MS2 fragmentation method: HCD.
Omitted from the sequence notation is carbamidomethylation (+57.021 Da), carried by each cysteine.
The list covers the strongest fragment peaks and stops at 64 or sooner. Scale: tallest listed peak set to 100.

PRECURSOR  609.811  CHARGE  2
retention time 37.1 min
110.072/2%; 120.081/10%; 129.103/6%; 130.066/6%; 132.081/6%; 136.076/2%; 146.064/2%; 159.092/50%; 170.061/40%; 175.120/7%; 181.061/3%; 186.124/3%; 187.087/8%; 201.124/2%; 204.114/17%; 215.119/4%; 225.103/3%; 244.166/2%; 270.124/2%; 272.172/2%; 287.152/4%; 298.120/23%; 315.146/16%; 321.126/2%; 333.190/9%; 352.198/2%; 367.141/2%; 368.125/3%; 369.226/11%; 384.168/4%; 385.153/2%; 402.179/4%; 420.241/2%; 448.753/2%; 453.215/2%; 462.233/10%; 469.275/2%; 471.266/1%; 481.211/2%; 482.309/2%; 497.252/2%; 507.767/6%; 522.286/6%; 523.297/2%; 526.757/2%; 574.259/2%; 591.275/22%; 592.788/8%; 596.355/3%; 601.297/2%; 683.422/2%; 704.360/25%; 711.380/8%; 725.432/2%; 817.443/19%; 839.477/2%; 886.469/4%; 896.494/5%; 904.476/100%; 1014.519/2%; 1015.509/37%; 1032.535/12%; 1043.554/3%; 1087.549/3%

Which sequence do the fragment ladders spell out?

A precursor at m/z 609.811 with charge 2+ means a neutral mass of 1217.607 Da.

Beginning at water plus a proton (19.018), read the y ions from the C-terminus:
y1 175.120: +156.102 = R
y3 333.190: +158.070 = perhaps A + S, or G + T (order unknown)
y4 462.233: +129.043 = E
y5 591.275: +129.042 = E
y6 704.360: +113.085 = L/I
y7 817.443: +113.083 = L/I
y8 904.476: +87.033 = S
y9 1032.535: +128.059 = Q
How far from the last y ion to MH+? 186.08 = W

b ladder from the N-terminus, baseline proton = 1.007:
b2 315.146: +314.139 = perhaps Q + W (order unknown)
b3 402.179: +87.033 = S

Together the steps give WQSLLEE<158.070>R, with each open stretch written as its mass. Leu and Ile weigh the same, so both are written L.

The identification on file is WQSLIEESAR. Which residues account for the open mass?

158.070 = SA (calculated 158.069)
Peptide mass: 1217.604 Da (calculated).

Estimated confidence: high, 99%
Fragment annotation: 175.12: y1; 333.19: y3; 462.23: y4; 591.28: y5; 704.36: y6; 817.44: y7; 904.48: y8; 1032.54: y9; 315.15: b2; 402.18: b3; 886.47: y8-H2O; 1014.52: y9-H2O; 1015.51: y9-NH3; 507.77: y9-H2O(2+); 298.12: b2-NH3; 384.17: b3-H2O; 385.15: b3-NH3; 497.25: b4-H2O; 287.15: a2; 601.30: precursor-NH3(2+); 201.12: internal SL; 159.09: immonium W